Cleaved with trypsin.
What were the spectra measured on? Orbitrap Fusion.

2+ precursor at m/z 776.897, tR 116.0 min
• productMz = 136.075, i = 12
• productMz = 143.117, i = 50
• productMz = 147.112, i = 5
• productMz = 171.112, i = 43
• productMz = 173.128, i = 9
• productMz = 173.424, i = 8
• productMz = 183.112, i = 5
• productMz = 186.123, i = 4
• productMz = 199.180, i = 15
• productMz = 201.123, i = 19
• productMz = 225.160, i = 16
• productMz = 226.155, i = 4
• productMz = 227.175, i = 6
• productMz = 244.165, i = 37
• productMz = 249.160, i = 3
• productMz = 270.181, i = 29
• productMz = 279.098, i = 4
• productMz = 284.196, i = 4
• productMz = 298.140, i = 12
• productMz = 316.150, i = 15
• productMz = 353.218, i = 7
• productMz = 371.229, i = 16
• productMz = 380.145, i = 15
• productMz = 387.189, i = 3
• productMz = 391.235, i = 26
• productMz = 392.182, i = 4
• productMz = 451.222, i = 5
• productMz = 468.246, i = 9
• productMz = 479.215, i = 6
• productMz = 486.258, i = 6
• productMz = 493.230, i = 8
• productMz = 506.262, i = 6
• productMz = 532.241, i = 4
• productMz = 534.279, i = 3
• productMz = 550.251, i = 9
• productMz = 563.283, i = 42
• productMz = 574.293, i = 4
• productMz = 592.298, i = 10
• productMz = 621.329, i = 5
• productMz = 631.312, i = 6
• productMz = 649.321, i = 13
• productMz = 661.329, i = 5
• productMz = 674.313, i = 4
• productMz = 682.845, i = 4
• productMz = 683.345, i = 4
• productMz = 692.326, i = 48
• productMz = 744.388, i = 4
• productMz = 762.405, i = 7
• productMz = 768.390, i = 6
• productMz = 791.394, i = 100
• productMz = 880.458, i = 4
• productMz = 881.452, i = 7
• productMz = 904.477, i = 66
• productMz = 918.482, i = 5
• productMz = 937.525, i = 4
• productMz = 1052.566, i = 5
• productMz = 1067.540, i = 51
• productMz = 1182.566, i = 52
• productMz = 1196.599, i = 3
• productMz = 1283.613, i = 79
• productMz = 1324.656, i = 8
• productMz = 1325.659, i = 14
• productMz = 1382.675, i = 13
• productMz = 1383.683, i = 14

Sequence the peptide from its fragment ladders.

For precursor m/z 776.897 and charge 2+: neutral mass 1551.779 Da.

From the C-terminus, the y series, with water plus one proton (19.018) as its origin:
y1 147.112: +128.094 = K
y2 244.165: +97.053 = P
y3 391.235: +147.070 = F
y4 506.262: +115.027 = D
y5 563.283: +57.021 = G
y6 692.326: +129.043 = E
y7 791.394: +99.068 = V
y8 904.477: +113.083 = L/I
y9 1067.540: +163.063 = Y
y10 1182.566: +115.026 = D
y11 1283.613: +101.047 = T
y12 1382.675: +99.062 = V
Remaining mass between the last y ion and MH+: 170.11 = maybe A + V, or G + L/I; order not shown

b series (read from the N-terminus; start 1.007, a proton):
b2 171.112: +170.105 = maybe A + V, or G + L/I; order not shown
b3 270.181: +99.069 = V
b4 371.229: +101.048 = T
b5 486.258: +115.029 = D
b6 649.321: +163.063 = Y
b7 762.405: +113.084 = L/I

That gives [gap 170.105]VTDYLVEGDFPK; these steps do not settle the rest. L = Leu or Ile.

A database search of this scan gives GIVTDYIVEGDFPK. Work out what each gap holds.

170.105 Da is GI, whose residues add up to 170.106.
Peptide mass: 1551.782 Da (calculated).

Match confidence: 0.99
Marked peaks: 147.11 is y1, 244.17 is y2, 391.24 is y3, 506.26 is y4, 563.28 is y5, 692.33 is y6, 791.39 is y7, 904.48 is y8, 1067.54 is y9, 534.28 is y9²⁺, 1182.57 is y10, 1283.61 is y11, 1382.68 is y12, 171.11 is b2, 270.18 is b3, 371.23 is b4, 486.26 is b5, 649.32 is b6, 762.41 is b7, 226.16 is y2-H2O, 674.31 is y6-H2O, 682.85 is y12-H2O²⁺, 353.22 is b4-H2O, 468.25 is b5-H2O, 631.31 is b6-H2O, 744.39 is b7-H2O, 143.12 is a2, 621.33 is a6, 768.39 is prec-NH3²⁺, 173.13 is int(VT-CO), 183.11 is int(VT-H2O), 201.12 is int(VT), 279.10 is int(DY), 298.14 is int(VTD-H2O), 316.15 is int(VTD), 380.15 is int(TDY), 392.18 is int(DYI), 479.22 is int(VTDY), 493.23 is int(TDYI), 136.08 is imm Y, 683.35 is y12-H2O²⁺ iso1, 1383.68 is y12 iso1